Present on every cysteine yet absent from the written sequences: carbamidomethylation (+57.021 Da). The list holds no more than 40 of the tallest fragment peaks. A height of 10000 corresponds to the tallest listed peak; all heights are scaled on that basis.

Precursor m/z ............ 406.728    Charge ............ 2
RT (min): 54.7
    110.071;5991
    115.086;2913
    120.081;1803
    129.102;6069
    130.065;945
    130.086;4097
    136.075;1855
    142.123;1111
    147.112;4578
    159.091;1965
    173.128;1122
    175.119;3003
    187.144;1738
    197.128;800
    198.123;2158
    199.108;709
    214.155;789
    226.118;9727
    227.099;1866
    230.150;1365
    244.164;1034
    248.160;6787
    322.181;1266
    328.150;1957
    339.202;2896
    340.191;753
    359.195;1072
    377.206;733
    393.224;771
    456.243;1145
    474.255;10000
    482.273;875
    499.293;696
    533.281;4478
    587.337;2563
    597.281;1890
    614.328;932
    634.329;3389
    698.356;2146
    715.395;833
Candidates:
  PQIPETK (0.99)
Elemental formula: C36H61N9O12
Calculated mass: 811.4440 Da
Explained intensity: 56%
Source protein: Myb-binding protein 1A (Mybbp1a, Q7TPV4)
Protein's organism: Mus musculus
Measured neutral mass: 811.441 Da
Specificity: one end was not made by the enzyme
Order not shown by the fragments: none
Labelled peaks: y1 at 147.112 | y2 at 248.160 | y3 at 377.206 | y4 at 474.255 | y5 at 587.337 | y6 at 715.395 | b2 at 226.118 | b3 at 339.202 | y1-H2O at 129.102 | y1-NH3 at 130.086 | y2-H2O at 230.150 | y3-H2O at 359.195 | y4-H2O at 456.243 | a2 at 198.123 | int PET at 328.150

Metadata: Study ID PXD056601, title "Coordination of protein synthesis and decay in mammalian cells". The sample analysed here came from Mus musculus. Peptides were produced with trypsin as the protease. Instrument = Orbitrap Exploris 480; fragmentation = HCD.